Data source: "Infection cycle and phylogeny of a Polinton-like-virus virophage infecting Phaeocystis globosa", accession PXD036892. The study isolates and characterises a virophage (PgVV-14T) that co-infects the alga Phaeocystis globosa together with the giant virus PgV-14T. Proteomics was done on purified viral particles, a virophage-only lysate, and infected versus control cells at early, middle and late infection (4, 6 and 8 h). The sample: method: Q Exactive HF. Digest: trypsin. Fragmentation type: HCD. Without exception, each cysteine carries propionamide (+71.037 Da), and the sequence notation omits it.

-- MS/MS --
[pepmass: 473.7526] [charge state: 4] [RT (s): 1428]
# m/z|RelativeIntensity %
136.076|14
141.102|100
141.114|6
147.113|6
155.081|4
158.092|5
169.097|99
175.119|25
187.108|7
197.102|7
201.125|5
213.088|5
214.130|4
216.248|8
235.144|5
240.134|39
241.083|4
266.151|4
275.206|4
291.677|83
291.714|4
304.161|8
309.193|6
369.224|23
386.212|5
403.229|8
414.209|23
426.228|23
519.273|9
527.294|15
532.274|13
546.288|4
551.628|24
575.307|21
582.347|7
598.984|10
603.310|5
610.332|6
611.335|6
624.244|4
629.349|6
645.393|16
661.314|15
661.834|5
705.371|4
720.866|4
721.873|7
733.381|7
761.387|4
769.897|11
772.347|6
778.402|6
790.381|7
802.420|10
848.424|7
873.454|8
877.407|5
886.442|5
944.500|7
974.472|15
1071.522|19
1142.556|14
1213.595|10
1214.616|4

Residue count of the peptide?
19 residues.

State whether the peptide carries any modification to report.
None to report.

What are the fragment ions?
175.119 is y(1), 369.224 is y(3), 582.347 is y(5), 291.677 is y(5) 2+, 426.228 is y(8) 2+, 603.310 is y(12) 2+, 778.402 is y(15) 2+, 519.273 is y(15) 3+, 551.628 is y(16) 3+, 575.307 is y(17) 3+, 598.984 is y(18) 3+, 169.097 is b(2), 240.134 is b(3), 158.092 is y(1)-NH3, 769.897 is y(15)-NH3 2+, 141.102 is a(2), 155.081 is internal PG, 213.088 is internal PD, 214.130 is internal GR, 266.151 is internal APP

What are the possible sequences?
* PAAPPPRPGAEGPDGRPPR - 99%

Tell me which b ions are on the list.
b2 and b3.